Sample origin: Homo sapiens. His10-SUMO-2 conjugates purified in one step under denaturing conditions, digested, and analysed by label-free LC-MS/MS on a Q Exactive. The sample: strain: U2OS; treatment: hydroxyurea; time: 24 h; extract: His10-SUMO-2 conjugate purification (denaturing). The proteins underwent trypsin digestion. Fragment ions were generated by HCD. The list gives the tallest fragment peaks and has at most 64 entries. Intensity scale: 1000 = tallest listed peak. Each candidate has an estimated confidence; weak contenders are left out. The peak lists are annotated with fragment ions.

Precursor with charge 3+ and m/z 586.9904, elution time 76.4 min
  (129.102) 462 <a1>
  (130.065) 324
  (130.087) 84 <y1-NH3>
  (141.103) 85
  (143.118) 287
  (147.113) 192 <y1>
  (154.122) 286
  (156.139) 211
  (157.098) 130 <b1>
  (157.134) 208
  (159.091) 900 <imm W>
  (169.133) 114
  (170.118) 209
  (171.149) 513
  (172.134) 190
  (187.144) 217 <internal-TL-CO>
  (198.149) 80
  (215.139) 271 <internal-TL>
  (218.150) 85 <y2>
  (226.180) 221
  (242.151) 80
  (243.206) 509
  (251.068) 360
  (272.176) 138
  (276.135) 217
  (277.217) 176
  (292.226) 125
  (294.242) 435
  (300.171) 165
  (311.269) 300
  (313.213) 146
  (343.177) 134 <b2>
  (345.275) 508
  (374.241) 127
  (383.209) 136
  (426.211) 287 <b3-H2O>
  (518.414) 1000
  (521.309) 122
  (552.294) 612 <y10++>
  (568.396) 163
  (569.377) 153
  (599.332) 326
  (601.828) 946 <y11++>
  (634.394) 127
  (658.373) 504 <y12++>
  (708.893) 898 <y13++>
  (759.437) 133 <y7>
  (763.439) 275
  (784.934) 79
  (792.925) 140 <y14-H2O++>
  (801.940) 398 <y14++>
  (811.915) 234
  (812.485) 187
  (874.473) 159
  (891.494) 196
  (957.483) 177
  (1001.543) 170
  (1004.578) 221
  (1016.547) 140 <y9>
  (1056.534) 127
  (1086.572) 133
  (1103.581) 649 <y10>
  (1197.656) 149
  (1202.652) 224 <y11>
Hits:
* [+43.0058]-LWTLVSEQTRVNAAK, probability 99%
Mods: carbamylation on the N-terminus
Molecular formula: C77H127N23O24
Monoisotopic mass: 1757.9424 Da
Matched intensity: 42%
Cleavages seen: 9 of 14
From protein: Large ribosomal subunit protein uL15 (RPL27A, P46776)
Protein positions: 78-92
Organism: Homo sapiens
Precursor neutral mass: 1757.949 Da
Order not shown by the fragments: E7-Q8, T9-A13